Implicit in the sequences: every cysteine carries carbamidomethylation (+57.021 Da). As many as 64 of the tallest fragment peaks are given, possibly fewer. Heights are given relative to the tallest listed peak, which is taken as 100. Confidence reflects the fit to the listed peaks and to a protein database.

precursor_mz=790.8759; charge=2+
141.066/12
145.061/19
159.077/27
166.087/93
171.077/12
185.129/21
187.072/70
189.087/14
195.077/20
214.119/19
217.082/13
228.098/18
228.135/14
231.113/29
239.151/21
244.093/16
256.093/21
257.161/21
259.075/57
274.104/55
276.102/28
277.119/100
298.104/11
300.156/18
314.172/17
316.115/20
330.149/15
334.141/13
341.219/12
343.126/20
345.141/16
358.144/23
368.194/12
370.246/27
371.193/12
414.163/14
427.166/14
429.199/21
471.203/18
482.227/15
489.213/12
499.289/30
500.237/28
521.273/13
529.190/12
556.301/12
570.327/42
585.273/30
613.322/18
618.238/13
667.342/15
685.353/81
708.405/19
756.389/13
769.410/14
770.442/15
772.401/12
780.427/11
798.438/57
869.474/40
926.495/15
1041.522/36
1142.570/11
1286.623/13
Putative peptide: GKALEADIAGDTSGEF - 0.99
Modifications: none
Formula: C67H105N17O27
Precursor mass error: +0.4 ppm
Explained intensity: 66%
Backbone bonds with an ion: 12 of 15
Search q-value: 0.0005
From protein: Annexin (nex-1, G5EEA8)
Taxon: Caenorhabditis elegans
Neutral mass: 1579.737 Da
Marked peaks:
| m/z | ion |
|---|---|
| 166.087 | y1+ |
| 257.161 | b3+ |
| 370.246 | b4+ |
| 499.289 | b5+ |
| 570.327 | b6+ |
| 685.353 | b7+ |
| 798.438 | b8+ |
| 869.474 | b9+ |
| 926.495 | b10+ |
| 1041.522 | b11+ |
| 1142.570 | b12+ |
| 1286.623 | b14+ |
| 277.119 | y2-H2O+ |
| 334.141 | y3-H2O+ |
| 239.151 | b3-H2O+ |
| 667.342 | b7-H2O+ |
| 780.427 | b8-H2O+ |
| 770.442 | a8+ |
| 145.061 | internal SG |
| 159.077 | internal AD-CO |
| 171.077 | internal TS-H2O |
| 185.129 | internal AL |
| 187.072 | internal AD |
| 189.087 | internal TS |
| 217.082 | internal DT |
| 244.093 | internal AGD |
| 256.093 | internal GDT-H2O |
| 274.104 | internal GDT |
| 298.104 | internal EAD-H2O |
| 300.156 | internal ADI |
| 314.172 | internal ALE |
| 316.115 | internal EAD |
| 345.141 | internal AGDT |
| 371.193 | internal ADIA |
| 429.199 | internal LEAD |

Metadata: The sample originates from Caenorhabditis elegans. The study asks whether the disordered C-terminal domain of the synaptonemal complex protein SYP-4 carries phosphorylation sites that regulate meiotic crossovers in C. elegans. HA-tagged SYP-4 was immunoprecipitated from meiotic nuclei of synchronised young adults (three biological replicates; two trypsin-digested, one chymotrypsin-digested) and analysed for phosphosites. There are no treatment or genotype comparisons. Experimental condition: strain: syp-4::ha(ie29); gfp::cosa-1(meIs8); genotype: HA-tagged SYP-4, GFP-tagged COSA-1; material: meiotic nuclei from germline; time: young adult (48 hours after L1); medium: peptone-enriched nematode growth medium with E. coli OP50; treatment: bait: anti-HA antibody (SYP-4::HA); extract: anti-HA immunoprecipitation, in-gel digestion. Digested with chymotrypsin.